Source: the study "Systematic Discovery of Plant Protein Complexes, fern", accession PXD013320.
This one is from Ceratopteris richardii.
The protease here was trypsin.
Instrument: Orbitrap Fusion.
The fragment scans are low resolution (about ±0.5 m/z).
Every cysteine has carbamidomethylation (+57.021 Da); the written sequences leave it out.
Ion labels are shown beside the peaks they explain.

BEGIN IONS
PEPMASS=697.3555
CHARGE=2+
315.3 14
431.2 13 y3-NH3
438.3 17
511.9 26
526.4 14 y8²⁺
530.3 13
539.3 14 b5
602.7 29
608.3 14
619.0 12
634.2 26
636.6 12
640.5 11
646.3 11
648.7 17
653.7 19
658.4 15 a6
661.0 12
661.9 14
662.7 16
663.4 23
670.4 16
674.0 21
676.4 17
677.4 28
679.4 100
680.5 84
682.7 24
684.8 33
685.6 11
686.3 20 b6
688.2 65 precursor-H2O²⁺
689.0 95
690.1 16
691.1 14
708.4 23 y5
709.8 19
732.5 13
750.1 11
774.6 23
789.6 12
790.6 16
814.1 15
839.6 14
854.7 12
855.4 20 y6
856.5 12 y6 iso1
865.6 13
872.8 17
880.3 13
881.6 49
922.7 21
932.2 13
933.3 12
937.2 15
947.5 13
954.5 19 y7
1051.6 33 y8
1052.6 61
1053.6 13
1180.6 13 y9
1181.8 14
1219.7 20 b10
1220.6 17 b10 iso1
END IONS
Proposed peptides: {"GREPVFPYWSR": "confident"}
PTMs: none
Chemical formula: C66H92N18O16
Theoretical neutral mass: 1392.6939 Da
Precursor mass error: +1.8 ppm
Matched intensity: 21%
Bonds covered: 6 of 10
Observed mass: 1392.696 Da